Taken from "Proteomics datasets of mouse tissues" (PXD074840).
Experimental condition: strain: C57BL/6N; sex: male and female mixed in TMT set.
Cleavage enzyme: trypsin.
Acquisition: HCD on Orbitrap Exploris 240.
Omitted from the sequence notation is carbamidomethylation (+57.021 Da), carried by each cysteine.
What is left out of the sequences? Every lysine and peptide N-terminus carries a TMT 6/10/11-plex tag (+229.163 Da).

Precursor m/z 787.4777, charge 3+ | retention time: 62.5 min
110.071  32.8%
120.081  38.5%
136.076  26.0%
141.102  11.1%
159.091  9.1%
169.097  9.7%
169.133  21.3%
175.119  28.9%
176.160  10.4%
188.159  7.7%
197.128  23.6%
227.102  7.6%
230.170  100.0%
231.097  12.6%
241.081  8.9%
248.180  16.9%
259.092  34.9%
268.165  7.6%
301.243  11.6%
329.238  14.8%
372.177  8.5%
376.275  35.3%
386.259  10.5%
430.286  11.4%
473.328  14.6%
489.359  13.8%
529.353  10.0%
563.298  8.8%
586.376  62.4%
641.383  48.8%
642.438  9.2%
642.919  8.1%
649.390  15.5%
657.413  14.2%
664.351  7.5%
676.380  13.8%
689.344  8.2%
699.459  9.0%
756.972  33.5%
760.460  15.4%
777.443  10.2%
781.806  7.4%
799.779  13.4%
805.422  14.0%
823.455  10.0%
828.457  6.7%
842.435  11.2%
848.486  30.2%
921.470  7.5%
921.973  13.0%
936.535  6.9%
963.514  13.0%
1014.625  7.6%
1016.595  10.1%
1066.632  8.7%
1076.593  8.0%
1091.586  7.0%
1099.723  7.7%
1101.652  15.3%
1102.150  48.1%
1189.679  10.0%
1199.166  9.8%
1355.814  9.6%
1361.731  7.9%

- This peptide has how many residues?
  15 residues in total.

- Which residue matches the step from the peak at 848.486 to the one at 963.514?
  The interval measures 115.028 and matches aspartate (D), residue mass 115.027.

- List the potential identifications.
  1. VTVLKGDILDAQCLK (confidence 99%)

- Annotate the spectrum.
  230.170: whole tag
301.243: a1+
329.238: b1+
376.275: y1+
430.286: b2+
489.359: y2+
529.353: b3+
586.376: b7++
642.438: b4+
642.919: b8++
649.390: y3+
699.459: b9++
756.972: b10++
777.443: y4+
781.806: precursor-NH3+++
848.486: y5+
936.535: b13++
963.514: y6+
1016.595: y14++
1076.593: y7+
1189.679: y8+
1361.731: y10+

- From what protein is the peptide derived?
  NADPH-dependent 3-keto-steroid reductase Hsd3b4 (Hsd3b4, Q61767), residues 56 to 70.

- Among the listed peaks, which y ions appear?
  y1, y2, y3, y4, y5, y6, y7, y8, y10 and y14.

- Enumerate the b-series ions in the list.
  b1, b2, b3, b4, b7, b8, b9, b10 and b13.